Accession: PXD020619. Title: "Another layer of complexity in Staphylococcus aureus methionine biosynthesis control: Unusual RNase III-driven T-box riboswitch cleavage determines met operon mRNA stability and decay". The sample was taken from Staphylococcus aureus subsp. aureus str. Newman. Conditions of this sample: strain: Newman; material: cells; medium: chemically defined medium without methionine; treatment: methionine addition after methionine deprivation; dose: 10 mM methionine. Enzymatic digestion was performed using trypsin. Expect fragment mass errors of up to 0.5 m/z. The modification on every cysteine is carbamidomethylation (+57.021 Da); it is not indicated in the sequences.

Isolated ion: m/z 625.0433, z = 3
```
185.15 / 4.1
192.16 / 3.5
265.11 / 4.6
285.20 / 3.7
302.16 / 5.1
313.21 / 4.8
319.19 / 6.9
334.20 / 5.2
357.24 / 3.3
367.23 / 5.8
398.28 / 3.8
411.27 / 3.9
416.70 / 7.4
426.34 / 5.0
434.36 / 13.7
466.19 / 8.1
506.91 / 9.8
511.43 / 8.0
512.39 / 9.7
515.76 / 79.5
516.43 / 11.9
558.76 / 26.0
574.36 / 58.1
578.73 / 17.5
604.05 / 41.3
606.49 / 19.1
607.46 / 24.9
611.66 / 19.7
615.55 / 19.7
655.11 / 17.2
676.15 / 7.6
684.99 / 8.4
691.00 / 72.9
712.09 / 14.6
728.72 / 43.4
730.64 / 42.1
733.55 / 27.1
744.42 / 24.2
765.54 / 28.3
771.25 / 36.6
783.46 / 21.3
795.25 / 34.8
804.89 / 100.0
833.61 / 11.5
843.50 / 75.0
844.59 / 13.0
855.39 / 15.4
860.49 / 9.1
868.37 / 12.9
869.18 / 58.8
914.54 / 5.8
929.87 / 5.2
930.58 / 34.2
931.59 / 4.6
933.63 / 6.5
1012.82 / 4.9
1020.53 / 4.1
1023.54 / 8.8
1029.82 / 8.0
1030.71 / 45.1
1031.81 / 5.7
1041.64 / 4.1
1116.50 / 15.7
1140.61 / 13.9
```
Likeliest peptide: K(+8)FEAFLVPTVIGEIK(+8)R(+10) (confidence 0.99)
Modifications: a heavy SILAC label on K1, a heavy SILAC label on K15 and a heavy SILAC label on R16 | Formula: C70[13C]18H143N13[15N]8O22 | Calculated mass: 1872.1083 Da | Precursor mass error: -0.1 ppm | Bonds covered: 10 of 15 | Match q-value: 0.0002 | Organism: Staphylococcus aureus | Order not shown by the fragments: A4-L6, I11-E13, I14-K15
What each peak is:
mz,ion
515.76,y9^2+
843.50,b7
869.18,y15^2+
1030.71,y9
730.64,y13^2+
795.25,y14^2+
733.55,y6
744.42,b6
1140.61,b10
434.36,y3
844.59,b7 isotope
506.91,y9-H2O^2+
512.39,b9-H2O^2+
1023.54,b9-H2O
466.19,b4-H2O
933.63,y8
367.23,y6^2+
1031.81,y9 isotope
185.15,y1
1041.64,b9